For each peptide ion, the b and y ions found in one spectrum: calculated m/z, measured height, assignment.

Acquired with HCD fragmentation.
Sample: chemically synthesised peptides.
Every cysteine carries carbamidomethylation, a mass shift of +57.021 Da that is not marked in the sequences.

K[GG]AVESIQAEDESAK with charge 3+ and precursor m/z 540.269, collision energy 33
147.113	170	y1+
218.150	110	y2+
305.182	260	y3+
314.182	140	b2+
315.166	60	b5++
375.169	60	y7++
413.251	200	b3+
434.225	160	y4+
542.293	220	b4+
549.251	370	y5+
629.325	949	b5+
678.294	430	y6+
742.409	370	b6+
749.331	999	y7+
877.390	400	y8+

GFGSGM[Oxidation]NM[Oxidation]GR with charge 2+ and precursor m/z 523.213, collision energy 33
175.119	113	y1+
205.097	619	b2+
232.140	225	y2+
262.119	211	b3+
320.631	84	y5++
349.151	183	b4+
379.176	98	y3+
392.657	197	y7++
421.168	141	y8++
493.219	450	y4+
494.702	113	y9++
640.254	183	y5+
697.276	563	y6+
784.308	310	y7+
841.329	999	y8+

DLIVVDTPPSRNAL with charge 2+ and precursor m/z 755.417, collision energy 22
229.118	150	b2+
317.182	20	y3+
342.202	380	b3+
441.271	380	b4+
473.283	10	y4+
540.339	180	b5+
584.820	60	y11++
641.362	40	y12++
655.366	70	b6+
657.368	80	y6+
689.870	170	b13++
754.421	490	y7+
756.414	999	b7+
855.468	150	y8+
970.495	260	y9+
1069.564	230	y10+
1168.632	120	y11+
1281.716	10	y12+

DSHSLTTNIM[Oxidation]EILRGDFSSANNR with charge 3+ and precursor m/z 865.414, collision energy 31
175.119	128	y1+
340.125	717	b3+
427.157	666	b4+
540.241	282	b5+
562.266	77	y10++
623.274	102	b11++
641.289	154	b6+
675.350	128	y12++
739.871	51	y13++
795.374	230	y7+
813.389	102	y14++
856.380	51	b8+
926.952	128	y16++
967.423	102	y9+
969.464	77	b9+
977.476	435	y17++
1028.000	871	y18++
1084.542	640	y19++
1128.058	999	y20++

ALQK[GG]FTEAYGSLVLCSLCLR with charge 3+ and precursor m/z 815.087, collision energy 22
175.119	120	y1+
185.128	30	b2+
288.203	130	y2+
313.187	50	b3+
404.694	120	y6++
448.234	330	y3+
461.236	150	y7++
502.264	40	b8++
510.770	130	y8++
555.325	50	b4+
561.318	180	y4+
567.312	40	y9++
583.796	40	b9++
612.306	30	b10++
639.339	60	y11++
648.350	360	y5+
655.822	120	b11++
702.393	80	b5+
712.364	250	b12++
720.871	60	y12++
761.899	549	b13++
803.441	70	b6+
808.380	999	y6+
818.441	230	b14++
898.456	110	b15++
921.464	989	y7+
932.484	50	b7+
941.972	70	b16++
998.514	40	b17++
1003.521	110	b8+
1020.533	500	y8+
1066.037	60	y17++
1130.067	40	y18++
1133.617	60	y9+
1135.071	40	b19++
1166.584	70	b9+
1220.649	40	y10+
1277.670	60	y11+
1310.638	80	b11+
1423.722	100	b12+
1522.790	80	b13+
1635.874	30	b14+

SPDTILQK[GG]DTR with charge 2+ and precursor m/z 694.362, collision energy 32
175.119	150	y1+
185.092	100	b2+
276.167	360	y2+
300.119	180	b3+
391.194	70	y3+
401.167	250	b4+
437.741	30	y6++
514.251	110	b5+
602.320	160	y9++
627.335	40	b6+
633.331	230	y4+
650.846	90	y10++
755.393	30	b7+
761.390	480	y5+
874.474	999	y6+
987.558	350	y7+
1088.606	230	y8+
1112.558	40	b9+
1203.633	280	y9+

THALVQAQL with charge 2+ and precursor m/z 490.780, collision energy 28
132.102	230	y1+
239.114	180	b2+
260.160	170	y2+
261.655	70	b5++
310.151	280	b3+
325.685	500	b6++
331.198	60	y3+
361.203	400	b7++
423.235	450	b4+
425.233	10	b8++
459.256	30	y4+
522.303	889	b5+
650.362	999	b6+
721.399	639	b7+
849.458	250	b8+

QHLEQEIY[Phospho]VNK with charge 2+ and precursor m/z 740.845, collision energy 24
147.113	300	y1+
261.156	470	y2+
266.125	370	b2+
360.224	230	y3+
379.209	190	b3+
508.251	80	b4+
561.237	70	b8++
603.254	639	y4+
676.816	599	y10++
716.338	240	y5+
845.380	250	y6+
878.437	100	b7+
973.439	230	y7+
1102.482	589	y8+
1215.566	999	y9+

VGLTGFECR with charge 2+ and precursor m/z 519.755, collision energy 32
157.097	130	b2+
175.119	50	y1+
270.181	110	b3+
306.134	20	y4++
335.150	150	y2+
371.229	50	b4+
385.169	50	y6++
441.711	10	y7++
464.192	120	y3+
611.261	170	y4+
668.282	829	y5+
769.330	999	y6+
864.392	20	b8+
882.414	130	y7+
939.435	500	y8+

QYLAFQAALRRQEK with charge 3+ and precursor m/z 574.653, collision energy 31
147.113	70	y1+
292.129	60	b2+
405.213	30	b3+
450.772	20	y7++
486.291	80	y8++
550.320	230	y9++
560.315	50	y4+
623.854	649	y10++
659.373	999	y11++
659.873	629	b11++
715.915	679	y12++
716.416	490	y5+
797.447	100	y13++
900.537	10	y7+